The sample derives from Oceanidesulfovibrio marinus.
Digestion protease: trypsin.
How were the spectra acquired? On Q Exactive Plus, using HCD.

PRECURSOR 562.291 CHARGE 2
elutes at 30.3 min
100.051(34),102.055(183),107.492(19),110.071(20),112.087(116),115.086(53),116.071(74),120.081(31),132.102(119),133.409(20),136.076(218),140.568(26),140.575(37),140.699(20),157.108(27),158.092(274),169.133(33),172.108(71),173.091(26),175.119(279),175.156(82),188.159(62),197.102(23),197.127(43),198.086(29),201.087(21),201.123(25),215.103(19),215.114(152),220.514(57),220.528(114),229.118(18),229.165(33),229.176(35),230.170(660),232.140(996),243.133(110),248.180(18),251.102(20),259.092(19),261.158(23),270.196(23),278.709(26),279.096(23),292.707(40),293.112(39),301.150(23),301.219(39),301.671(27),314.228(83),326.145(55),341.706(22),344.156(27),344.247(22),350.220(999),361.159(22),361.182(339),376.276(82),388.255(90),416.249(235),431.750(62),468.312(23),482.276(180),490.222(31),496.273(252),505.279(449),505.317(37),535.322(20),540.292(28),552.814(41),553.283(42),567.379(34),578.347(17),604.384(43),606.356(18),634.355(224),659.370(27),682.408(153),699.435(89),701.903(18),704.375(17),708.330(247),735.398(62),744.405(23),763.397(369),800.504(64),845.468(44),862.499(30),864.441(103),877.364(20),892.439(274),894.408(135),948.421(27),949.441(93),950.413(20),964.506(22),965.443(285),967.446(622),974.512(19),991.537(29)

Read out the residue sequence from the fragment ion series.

The uncharged mass of the precursor at m/z 562.291 (2+) is 1122.567 Da.

In the y series, reading runs from the C-terminus and begins at water plus a proton (19.018):
y1 175.119: +156.101 = R
y2 232.140: +57.021 = G
y3 361.182: +129.042 = E
y4 490.222: +129.040 = E
y6 708.330: +218.108 = possibly A + F
Interval from the last y ion to the full peptide (MH+): 415.24 = W with the terminal +229.16

The b series goes from the N-terminus, and its starting value is a proton (1.007):
b1 416.249: +415.242 = W with the terminal +229.16
b3 634.355: +218.106 = possibly A + F
b4 763.397: +129.042 = E
b5 892.439: +129.042 = E
The whole peptide (MH+ - H2O) lies 213.13 above the last b ion, matching possibly G + R, or N + V

The steps fix [+229.1629]-W<218.106>EEGR, where a mass stands for residues that they leave open.

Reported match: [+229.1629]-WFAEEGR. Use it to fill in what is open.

FA weighs 218.106, for the gap of 218.106.
Calculated mass 1122.566 Da; observed 1122.567 Da.

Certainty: fairly confident, 95%
Peak identities: y1 at 175.12 | y2 at 232.14 | y3 at 361.18 | y4 at 490.22 | y6 at 708.33 | b1 at 416.25 | b3 at 634.36 | b4 at 763.40 | b5 at 892.44 | y1-H2O at 157.11 | y1-NH3 at 158.09 | y2-NH3 at 215.11 | y3-NH3 at 344.16 | a1 at 388.26 | a2 at 535.32 | a3 at 606.36 | a4 at 735.40 | a5 at 864.44 | p-H2O++ at 553.28 | E immonium at 102.06 | R-NH3 immonium at 112.09 | F immonium at 120.08 | whole tag at 230.17